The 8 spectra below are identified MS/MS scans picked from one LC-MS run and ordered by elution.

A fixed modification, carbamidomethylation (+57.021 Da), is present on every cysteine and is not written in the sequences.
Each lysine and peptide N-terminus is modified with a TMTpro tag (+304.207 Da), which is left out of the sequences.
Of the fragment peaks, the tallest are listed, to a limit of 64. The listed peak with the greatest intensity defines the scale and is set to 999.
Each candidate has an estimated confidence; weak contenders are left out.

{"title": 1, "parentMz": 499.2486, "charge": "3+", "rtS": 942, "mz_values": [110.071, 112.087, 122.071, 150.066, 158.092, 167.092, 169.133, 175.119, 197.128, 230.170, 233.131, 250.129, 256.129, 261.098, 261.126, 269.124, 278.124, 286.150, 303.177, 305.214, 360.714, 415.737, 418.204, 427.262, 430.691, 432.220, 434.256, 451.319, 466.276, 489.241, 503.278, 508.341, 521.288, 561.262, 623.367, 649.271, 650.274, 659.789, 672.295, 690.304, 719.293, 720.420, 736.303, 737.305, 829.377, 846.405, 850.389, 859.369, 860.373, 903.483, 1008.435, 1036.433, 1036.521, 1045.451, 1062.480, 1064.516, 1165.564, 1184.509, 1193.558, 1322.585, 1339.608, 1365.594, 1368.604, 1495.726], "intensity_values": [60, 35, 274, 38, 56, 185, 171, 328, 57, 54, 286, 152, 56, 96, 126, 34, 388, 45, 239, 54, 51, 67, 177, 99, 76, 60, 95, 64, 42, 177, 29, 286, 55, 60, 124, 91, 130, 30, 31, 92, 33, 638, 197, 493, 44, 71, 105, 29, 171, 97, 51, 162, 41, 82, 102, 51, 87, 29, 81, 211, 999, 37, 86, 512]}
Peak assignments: y1 +R 175.119 | y2 +Q 303.177 | y3 +E 432.220 | y4 +E 561.262 | y5 +E 690.304 | y6 +R 846.405 | y8 +SE 1062.480 | b1 +E 434.256 | b2 +S 521.288 | b6 1064.516 | b7 +E 1193.558 | y1-NH3 158.092 | y2-NH3 286.150 | y5-H2O 672.295 | y6-NH3 829.377 | y8-NH3 1045.451 | b2-H2O 503.278 | a6 1036.521 | a7 1165.564 | parent 1495.726 | imm R-NH3 112.087 | cleaved tag 305.214
Matches:
1) ESEREEEQR	confident

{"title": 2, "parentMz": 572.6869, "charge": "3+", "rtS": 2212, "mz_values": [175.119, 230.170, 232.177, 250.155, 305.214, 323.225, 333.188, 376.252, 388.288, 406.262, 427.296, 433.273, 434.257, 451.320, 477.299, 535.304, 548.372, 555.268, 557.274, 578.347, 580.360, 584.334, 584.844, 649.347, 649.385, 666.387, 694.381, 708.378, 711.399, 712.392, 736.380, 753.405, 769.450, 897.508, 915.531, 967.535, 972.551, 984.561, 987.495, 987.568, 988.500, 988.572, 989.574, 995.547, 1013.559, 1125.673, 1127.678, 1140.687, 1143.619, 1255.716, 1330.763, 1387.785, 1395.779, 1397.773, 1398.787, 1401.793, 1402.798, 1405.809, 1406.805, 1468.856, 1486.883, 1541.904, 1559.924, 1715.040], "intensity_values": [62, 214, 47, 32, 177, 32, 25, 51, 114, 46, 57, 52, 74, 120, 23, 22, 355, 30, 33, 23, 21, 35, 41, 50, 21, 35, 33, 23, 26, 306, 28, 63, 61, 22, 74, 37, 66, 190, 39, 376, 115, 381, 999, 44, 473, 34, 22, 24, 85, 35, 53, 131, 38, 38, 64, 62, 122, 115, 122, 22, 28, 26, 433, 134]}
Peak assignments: y1 +K 451.320 | y2 +P 548.372 | b1 +E 434.257 | b2 +T 535.304 | b3 +N 649.347 | b4 +S 736.380 | b5++ +K 584.844 | a1 406.262 | cleaved tag 305.214
Matches:
1) ETNSKPK	fairly confident

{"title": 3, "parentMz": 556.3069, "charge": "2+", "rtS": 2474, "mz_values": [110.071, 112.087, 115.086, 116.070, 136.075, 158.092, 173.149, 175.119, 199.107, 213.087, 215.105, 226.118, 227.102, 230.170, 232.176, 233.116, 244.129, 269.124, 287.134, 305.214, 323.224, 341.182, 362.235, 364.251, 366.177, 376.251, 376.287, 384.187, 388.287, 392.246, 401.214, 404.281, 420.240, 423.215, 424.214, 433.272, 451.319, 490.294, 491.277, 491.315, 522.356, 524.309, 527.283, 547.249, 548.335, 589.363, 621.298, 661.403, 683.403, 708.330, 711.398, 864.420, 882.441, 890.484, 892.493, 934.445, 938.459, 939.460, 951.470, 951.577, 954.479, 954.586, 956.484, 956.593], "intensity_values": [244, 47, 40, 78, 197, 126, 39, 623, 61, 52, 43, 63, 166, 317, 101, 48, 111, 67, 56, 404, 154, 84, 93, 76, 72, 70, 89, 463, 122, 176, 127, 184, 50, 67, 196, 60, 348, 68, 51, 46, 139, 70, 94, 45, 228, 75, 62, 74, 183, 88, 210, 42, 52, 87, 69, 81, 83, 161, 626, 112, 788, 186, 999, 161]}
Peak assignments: y1 +R 175.119 | y3 +PE 401.214 | y5 +GY 621.298 | y6 +S 708.330 | b1 +V 404.281 | b2 +S 491.315 | b3 +G 548.335 | b4 +Y 711.398 | y1-NH3 158.092 | y2-NH3 287.134 | y3-NH3 384.187 | y4-NH3 547.249 | a1 376.287 | a4 683.403 | imm R-NH3 112.087 | imm Y 136.075 | cleaved tag 305.214
Matches:
1) VSGYPER	confident

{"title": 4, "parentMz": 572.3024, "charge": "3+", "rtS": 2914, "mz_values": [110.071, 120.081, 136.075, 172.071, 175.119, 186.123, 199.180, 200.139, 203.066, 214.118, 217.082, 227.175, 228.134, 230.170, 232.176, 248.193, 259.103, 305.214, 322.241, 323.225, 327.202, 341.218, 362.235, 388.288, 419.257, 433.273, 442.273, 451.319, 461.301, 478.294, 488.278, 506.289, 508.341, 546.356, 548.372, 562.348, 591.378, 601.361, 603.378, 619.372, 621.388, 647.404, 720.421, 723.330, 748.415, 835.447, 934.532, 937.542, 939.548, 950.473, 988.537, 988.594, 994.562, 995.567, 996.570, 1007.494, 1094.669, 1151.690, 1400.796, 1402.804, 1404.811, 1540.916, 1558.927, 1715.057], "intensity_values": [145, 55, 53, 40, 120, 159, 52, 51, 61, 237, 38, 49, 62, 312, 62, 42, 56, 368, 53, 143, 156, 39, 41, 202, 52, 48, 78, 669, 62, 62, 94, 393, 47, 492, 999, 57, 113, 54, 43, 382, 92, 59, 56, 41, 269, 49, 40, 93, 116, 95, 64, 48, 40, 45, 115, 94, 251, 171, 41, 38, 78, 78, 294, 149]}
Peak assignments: y1 +K 451.319 | y2 +P 548.372 | b1 +G 362.235 | b2 +G 419.257 | b3 +S 506.289 | b4 +L 619.372 | b5 +E 748.415 | b6 +S 835.447 | b7 +D 950.473 | b8 +G 1007.494 | b3-H2O 488.278 | b4-H2O 601.361 | a3 478.294 | a4 591.378 | a5 720.421 | cleaved tag 305.214
Matches:
1) GGSLESDGCPK	confident

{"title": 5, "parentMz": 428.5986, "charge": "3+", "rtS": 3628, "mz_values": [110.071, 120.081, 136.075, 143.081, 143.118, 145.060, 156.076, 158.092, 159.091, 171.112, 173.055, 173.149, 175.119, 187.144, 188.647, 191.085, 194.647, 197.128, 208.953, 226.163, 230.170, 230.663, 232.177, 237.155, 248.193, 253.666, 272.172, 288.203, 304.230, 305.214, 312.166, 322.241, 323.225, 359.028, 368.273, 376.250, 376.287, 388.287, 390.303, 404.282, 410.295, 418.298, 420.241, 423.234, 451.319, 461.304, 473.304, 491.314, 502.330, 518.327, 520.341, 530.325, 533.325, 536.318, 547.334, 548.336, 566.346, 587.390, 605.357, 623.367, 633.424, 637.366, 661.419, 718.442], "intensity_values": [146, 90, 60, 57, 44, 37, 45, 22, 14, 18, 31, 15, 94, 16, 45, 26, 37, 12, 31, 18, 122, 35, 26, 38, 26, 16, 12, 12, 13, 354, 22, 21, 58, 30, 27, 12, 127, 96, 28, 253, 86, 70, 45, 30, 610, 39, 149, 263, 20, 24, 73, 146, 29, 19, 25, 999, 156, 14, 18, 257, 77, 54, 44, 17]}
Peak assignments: y1 +K 451.319 | y1++ 226.163 | y2 +D 566.346 | y3 +G 623.367 | b1 +V 404.282 | b2 +S 491.314 | b3 +G 548.336 | b4 +L 661.419 | b5 +G 718.442 | y3-H2O 605.357 | b2-H2O 473.304 | b3-H2O 530.325 | a1 376.287 | a3 520.341 | a4 633.424 | internal GL-CO 143.118 | internal SG 145.060 | internal GL 171.112 | internal GD 173.055 | cleaved tag 305.214
Matches:
1) VSGLGDK	confident

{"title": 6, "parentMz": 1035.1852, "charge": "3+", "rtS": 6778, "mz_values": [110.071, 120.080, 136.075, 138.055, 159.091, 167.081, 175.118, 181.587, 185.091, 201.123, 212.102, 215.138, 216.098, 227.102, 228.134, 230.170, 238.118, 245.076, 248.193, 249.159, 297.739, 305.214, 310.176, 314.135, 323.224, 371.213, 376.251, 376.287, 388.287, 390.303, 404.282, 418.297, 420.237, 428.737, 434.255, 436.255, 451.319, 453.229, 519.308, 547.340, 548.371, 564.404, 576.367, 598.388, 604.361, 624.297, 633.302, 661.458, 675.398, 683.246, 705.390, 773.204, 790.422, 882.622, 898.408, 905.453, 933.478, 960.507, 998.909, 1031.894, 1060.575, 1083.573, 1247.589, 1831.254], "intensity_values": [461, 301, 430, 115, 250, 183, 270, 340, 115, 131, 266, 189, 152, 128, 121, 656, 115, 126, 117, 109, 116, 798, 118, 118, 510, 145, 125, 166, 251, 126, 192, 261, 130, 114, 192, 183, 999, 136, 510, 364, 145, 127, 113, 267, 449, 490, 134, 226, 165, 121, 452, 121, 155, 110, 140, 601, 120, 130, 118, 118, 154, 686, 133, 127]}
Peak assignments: y1 +K 451.319 | y2 +F 598.388 | b1 +E 434.255 | b2 +I 547.340 | b3 +Q 675.398 | b4 +D 790.422 | b5 +D 905.453 | b8-H2O 1247.589 | imm F 120.080 | imm Y 136.075 | cleaved tag 305.214
Matches:
1) EIQDDMQTLYINTASDSFEFK	fairly confident

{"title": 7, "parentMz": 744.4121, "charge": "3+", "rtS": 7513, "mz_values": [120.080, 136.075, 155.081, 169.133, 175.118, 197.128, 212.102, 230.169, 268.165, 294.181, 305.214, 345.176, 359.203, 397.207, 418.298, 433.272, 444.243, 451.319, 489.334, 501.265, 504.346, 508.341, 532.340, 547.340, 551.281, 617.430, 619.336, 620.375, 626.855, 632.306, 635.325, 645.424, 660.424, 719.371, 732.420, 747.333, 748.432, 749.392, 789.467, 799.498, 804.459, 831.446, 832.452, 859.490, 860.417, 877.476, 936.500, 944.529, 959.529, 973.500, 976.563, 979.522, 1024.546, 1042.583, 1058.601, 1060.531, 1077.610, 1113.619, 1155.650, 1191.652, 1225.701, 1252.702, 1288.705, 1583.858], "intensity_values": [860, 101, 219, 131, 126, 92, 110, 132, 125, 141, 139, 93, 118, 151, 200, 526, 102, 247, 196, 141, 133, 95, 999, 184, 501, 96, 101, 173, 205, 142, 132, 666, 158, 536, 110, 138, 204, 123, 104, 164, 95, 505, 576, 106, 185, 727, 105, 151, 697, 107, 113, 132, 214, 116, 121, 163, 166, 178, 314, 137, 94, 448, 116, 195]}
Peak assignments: y1 +R 175.118 | y3 +PS 359.203 | y7 749.392 | y9 +PL 959.529 | y10 +V 1058.601 | y11 +P 1155.650 | y12 +P 1252.702 | y12++ 626.855 | b2 +MD 551.281 | b4 +PA 719.371 | b5 +L 832.452 | b6 +F 979.522 | a5 804.459 | internal PPV 294.181 | internal DPAL 397.207 | imm F 120.080 | cleaved tag 305.214
Matches:
1) MDPALFPPVPLFSGVPSR	confident

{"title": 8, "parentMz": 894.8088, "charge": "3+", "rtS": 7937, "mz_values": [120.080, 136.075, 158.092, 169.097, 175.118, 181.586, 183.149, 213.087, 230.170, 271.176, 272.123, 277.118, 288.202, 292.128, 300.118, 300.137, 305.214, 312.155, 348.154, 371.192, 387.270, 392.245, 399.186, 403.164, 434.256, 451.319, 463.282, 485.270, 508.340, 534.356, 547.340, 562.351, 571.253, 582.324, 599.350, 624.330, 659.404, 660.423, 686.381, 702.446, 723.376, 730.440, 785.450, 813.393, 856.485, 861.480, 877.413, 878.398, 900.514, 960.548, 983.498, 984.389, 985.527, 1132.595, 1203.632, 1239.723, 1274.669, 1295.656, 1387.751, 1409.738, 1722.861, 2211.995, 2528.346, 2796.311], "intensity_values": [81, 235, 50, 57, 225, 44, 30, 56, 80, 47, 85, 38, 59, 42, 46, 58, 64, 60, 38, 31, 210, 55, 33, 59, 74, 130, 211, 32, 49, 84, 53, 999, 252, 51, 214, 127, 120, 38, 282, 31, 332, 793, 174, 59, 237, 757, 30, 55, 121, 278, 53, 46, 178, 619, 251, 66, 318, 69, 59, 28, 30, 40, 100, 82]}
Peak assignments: y1 +R 175.118 | y2 +L 288.202 | y3 +V 387.270 | y5 +PD 599.350 | y6 +S 686.381 | y7 +V 785.450 | y8 +A 856.485 | y9 +E 985.527 | y11 +AF 1203.632 | y12 +A 1274.669 | y13 +I 1387.751 | y16 +GDY 1722.861 | b1 +S 392.245 | b2 +A 463.282 | b3 +V 562.351 | b4 +P 659.404 | b5 +A 730.440 | b6 +M 861.480 | b7 +V 960.548 | b9 +GD 1132.595 | b10 +Y 1295.656 | y1-NH3 158.092 | y2-NH3 271.176 | y4-NH3 485.270 | y5-NH3 582.324 | a3 534.356 | a5 702.446 | internal PA 169.097 | internal PD 213.087 | internal VGD 272.123 | internal FE 277.118 | internal SPD 300.118 | internal PAM 300.137 | internal PDV 312.155 | internal AFE 348.154 | internal VSPD 399.186 | internal MVGD 403.164 | internal PAMVGD 571.253 | imm F 120.080 | imm Y 136.075 | cleaved tag 305.214
Matches:
1) SAVPAMVGDYIAAFEAVSPDVLR	confident

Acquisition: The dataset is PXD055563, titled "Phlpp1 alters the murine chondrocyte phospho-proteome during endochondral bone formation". The sample under study is from Mus musculus. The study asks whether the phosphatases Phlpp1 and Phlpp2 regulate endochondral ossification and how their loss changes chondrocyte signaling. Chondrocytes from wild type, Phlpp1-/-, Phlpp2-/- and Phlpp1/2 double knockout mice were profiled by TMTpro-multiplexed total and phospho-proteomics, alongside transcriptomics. Conditions of this sample: material: chondrocytes; extract: total protein (unenriched); fraction: 09. The proteins underwent trypsin digestion. Data were collected on Orbitrap Fusion Lumos.